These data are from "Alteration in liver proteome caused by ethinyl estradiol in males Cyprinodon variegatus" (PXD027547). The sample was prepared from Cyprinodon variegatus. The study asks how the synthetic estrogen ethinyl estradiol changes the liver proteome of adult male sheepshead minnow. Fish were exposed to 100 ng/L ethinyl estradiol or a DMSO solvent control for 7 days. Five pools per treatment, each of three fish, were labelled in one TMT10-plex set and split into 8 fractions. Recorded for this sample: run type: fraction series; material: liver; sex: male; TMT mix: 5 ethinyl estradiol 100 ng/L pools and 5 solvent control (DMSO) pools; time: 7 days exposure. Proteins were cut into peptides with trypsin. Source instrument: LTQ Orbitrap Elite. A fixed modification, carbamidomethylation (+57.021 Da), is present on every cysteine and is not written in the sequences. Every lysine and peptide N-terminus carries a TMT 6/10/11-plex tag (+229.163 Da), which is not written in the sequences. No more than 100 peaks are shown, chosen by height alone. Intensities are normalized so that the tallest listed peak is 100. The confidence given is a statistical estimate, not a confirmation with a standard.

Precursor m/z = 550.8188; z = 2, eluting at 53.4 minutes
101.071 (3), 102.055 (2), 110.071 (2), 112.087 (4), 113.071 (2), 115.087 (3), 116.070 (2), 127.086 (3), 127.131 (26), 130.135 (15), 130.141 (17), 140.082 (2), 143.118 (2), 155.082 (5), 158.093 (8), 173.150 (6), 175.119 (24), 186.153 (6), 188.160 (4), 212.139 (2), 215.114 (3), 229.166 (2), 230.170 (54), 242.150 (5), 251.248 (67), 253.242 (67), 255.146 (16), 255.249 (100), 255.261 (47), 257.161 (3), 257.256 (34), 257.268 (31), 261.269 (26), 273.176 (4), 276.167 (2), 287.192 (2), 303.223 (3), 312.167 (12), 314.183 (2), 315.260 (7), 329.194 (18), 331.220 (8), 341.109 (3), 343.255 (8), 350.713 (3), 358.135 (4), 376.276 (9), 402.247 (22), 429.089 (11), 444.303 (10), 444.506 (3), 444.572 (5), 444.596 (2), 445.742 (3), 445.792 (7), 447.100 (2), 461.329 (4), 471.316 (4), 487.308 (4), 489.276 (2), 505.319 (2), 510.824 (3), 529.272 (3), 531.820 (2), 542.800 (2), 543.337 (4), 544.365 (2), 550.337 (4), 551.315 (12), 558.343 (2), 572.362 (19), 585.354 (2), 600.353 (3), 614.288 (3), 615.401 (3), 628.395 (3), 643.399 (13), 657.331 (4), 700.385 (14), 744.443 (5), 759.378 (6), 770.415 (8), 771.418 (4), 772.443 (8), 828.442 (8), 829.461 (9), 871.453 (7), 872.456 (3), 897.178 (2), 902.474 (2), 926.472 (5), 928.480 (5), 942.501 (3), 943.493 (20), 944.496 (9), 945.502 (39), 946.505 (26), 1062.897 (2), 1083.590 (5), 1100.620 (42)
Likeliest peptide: TLQAEGPR (confidence 0.99)
Calculated mass: 1099.6189 Da
Explained intensity: 28%
Stretches of unproven order: none
Peak labels: 101.07 (Imm-Q); 102.06 (Imm-E); 112.09 (Imm-R-NH3); 127.13 (tag reporter); 130.14 (tag reporter); 130.14 (tag reporter); 158.09 (y1-NH3); 175.12 (y1); 230.17 (cleaved tag); 255.15 (y2-NH3); 303.22 (a1); 312.17 (y3-NH3); 329.19 (y3); 331.22 (b1); 444.30 (b2); 529.27 (y5); 544.37 (a3); 572.36 (b3); 615.40 (a4); 643.40 (b4); 657.33 (y6); 744.44 (a5); 770.42 (y7); 771.42 (y7 isotope); 772.44 (b5); 829.46 (b6)